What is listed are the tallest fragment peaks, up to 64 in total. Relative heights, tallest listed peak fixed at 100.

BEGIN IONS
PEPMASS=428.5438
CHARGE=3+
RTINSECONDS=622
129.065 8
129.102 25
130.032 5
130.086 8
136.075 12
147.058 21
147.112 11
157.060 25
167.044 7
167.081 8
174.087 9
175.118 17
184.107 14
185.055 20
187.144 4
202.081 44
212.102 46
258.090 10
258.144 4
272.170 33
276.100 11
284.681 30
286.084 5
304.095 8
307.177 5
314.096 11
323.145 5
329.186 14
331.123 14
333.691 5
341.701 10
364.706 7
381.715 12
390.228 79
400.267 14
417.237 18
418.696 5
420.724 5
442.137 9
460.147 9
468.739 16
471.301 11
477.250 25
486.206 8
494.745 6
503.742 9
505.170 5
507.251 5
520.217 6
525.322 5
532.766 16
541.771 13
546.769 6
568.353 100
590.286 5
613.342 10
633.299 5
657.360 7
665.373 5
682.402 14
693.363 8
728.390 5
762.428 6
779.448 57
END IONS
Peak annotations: 174.087 is a2; 175.118 is y1; 184.107 is int PN-CO; 185.055 is b2-NH3; 202.081 is b2; 212.102 is int PN; 272.170 is y2; 276.100 is int EC(+71.04)-CO; 284.681 is y5^2; 286.084 is int EC(+71.04)-H2O; 304.095 is int EC(+71.04); 314.096 is b3-NH3; 331.123 is b3; 341.701 is y6^2; 381.715 is y7-NH3^2; 390.228 is y7^2; 400.267 is y3; 468.739 is y8-NH3^2; 471.301 is y4; 477.250 is y8^2; 505.170 is b4; 532.766 is y9-H2O^2; 541.771 is y9^2; 568.353 is y5; 665.373 is y6-NH3; 682.402 is y6; 762.428 is y7-NH3; 779.448 is y7
Possible identities: {"SNEC(+71.04)PNPAKPR": "very likely"}
Formula: C52H86N18O18S
Monoisotopic mass: 1282.6088 Da
Precursor error: +0.6 ppm
Observed mass: 1282.610 Da
Order taken from the database: S1-N2

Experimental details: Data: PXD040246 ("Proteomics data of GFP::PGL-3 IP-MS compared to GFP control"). Sampled organism(s): Caenorhabditis elegans. The sample: material: embryos; treatment: heat stress (26 °C); extract: GFP-Trap immunoprecipitation. Peptides were generated by digestion with trypsin. The spectra come from Orbitrap Exploris 480, and fragmentation was by HCD.